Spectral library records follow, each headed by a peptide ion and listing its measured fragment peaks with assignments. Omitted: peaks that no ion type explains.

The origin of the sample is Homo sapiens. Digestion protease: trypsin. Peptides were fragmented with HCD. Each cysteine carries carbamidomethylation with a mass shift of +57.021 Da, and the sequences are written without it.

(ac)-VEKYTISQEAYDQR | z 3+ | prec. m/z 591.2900
136.076 [4865] imm Y
173.130 [167] internal IS-28
175.119 [1150] y1
183.114 [363] internal IS-18
198.088 [524] internal SQ-18
201.124 [920] internal IS
215.140 [213] internal TI
216.099 [2839] internal SQ
243.135 [277] a2
258.110 [1062] internal QE
286.152 [547] y2-17
303.178 [9999] y2
345.139 [1737] internal SQE
381.215 [472] b3-18
399.224 [2240] b3
416.179 [443] internal SQEA
418.205 [2350] y3
562.288 [444] b4
581.269 [5390] y4
645.329 [2096] b5-18
652.307 [8070] y5
663.339 [2044] b5
758.417 [2092] b6-18
763.335 [408] y6-18
776.418 [1311] b6
781.350 [5522] y6
845.446 [419] b7-18
909.411 [1016] y7
996.440 [577] y8
Confidence in the match: near certain, 98%